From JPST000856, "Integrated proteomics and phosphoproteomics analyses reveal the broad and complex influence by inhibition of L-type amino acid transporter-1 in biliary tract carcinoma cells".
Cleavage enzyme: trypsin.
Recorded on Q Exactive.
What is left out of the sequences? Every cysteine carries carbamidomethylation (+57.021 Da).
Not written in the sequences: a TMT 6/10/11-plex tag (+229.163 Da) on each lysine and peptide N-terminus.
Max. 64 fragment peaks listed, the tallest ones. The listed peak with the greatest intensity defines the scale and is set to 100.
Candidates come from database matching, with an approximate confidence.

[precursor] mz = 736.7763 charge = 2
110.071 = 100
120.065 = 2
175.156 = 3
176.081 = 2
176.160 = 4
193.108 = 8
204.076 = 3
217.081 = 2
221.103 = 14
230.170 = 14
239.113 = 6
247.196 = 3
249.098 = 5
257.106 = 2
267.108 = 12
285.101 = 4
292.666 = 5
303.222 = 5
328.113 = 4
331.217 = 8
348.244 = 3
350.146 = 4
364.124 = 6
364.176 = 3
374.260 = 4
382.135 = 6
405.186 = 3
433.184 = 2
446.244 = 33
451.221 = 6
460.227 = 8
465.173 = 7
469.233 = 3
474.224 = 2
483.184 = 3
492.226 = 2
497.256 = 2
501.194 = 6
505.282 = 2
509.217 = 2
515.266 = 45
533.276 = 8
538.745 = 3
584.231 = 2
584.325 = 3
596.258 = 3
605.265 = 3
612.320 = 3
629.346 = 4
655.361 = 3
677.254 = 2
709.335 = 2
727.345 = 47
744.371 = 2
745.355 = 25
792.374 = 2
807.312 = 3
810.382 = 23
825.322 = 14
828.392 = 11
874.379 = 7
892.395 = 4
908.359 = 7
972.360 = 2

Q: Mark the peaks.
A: y1 at 120.065, y4 at 501.194, y6++ at 382.135, b1 at 331.217, b2 at 446.244, b5 at 825.322, b6 at 972.360, b9++ at 677.254, y2-H2O at 217.081, y4-H2O at 483.184, y5-CH4SO at 584.231, y8-H3PO4++ at 465.173, b3-H3PO4 at 515.266, b4-H3PO4 at 612.320, b5-H3PO4 at 727.345, b5-H2O at 807.312, b6-H3PO4 at 874.379, b6-CH4SO at 908.359, a1 at 303.222, internal HE-CO at 239.113, internal HE-H2O at 249.098, internal M[Oxidation]H-CO at 257.106, internal HE at 267.108, internal M[Oxidation]H at 285.101, imm H at 110.071, cleaved tag at 230.170

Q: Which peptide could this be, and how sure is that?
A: TDS[Phospho]PDM[Oxidation]HEDT
Probability correct: 99%
Also possible: none in contention